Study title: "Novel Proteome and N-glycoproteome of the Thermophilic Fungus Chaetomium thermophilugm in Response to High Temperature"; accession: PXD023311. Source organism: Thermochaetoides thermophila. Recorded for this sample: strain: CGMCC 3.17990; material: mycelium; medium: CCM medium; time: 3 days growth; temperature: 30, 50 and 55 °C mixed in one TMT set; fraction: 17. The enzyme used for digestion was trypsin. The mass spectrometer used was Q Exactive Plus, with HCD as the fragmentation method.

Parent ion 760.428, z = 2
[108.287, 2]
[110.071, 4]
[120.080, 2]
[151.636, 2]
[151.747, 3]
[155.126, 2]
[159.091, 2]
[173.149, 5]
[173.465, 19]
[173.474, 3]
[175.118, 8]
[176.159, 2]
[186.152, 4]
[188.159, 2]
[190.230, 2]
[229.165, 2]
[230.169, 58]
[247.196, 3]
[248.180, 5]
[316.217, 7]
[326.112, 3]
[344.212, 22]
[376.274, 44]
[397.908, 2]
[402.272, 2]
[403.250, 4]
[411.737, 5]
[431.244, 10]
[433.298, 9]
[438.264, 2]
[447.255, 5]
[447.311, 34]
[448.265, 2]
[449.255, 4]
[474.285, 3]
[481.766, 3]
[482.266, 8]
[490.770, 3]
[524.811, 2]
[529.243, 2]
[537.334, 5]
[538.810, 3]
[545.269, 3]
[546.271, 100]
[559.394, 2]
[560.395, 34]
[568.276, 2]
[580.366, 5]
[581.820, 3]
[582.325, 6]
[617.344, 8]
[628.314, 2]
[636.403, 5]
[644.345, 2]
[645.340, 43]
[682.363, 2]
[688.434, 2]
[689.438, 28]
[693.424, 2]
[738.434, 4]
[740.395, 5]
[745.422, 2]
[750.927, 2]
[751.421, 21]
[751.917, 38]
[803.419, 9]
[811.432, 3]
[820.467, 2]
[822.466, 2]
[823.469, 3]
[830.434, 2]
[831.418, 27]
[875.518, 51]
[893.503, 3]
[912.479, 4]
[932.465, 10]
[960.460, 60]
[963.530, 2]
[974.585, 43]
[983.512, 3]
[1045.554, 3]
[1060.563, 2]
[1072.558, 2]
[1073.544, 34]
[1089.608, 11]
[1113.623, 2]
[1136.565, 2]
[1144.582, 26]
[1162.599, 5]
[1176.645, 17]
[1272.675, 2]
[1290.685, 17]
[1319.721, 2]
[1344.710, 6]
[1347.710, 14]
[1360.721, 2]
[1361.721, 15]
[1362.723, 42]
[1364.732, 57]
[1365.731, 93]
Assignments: y1 = 376.274; y2 = 447.311; y3 = 560.395; y4 = 689.438; y5 = 875.518; y5 2+ = 438.264; y6 = 974.585; y7 = 1089.608; y8 = 1176.645; b1 = 344.212; b2 = 431.244; b3 = 546.271; b4 = 645.340; b5 = 831.418; b6 = 960.460; b7 = 1073.544; b8 = 1144.582; b3-NH3 = 529.243; b4-NH3 = 628.314; a1 = 316.217; a2 = 403.250; a4 = 617.344; a5 = 803.419; a6 = 932.465; a7 = 1045.554; precursor-H2O 2+ = 751.421; precursor-NH3 2+ = 751.917; immonium W = 159.091; tag ion = 230.169
Peptide: (tmt)-NSDVWELAK(tmt)
Estimated confidence: 99%
Molecular formula: C63[13C]8H112N14[15N]2O20 | Explained intensity: 62% | Protein match: Alpha-1,2-mannosyltransferase-like protein (CTHT_0037130, G0S7Q1) | Species: Chaetomium thermophilum | Observed mass: 1518.841 Da | Stretches of unproven order: none
Probable second peptide in the scan: (tmt)-HAVVGEASLSLATAC(cam)FGK(tmt) (3+), giving y2 = 433.298; b3 = 537.334; y3 = 580.366; b4 = 636.403; b5 = 693.424; y4 = 740.395; y5 = 811.432; b6 = 822.466; b7 = 893.503; y6 = 912.479; y7 = 983.512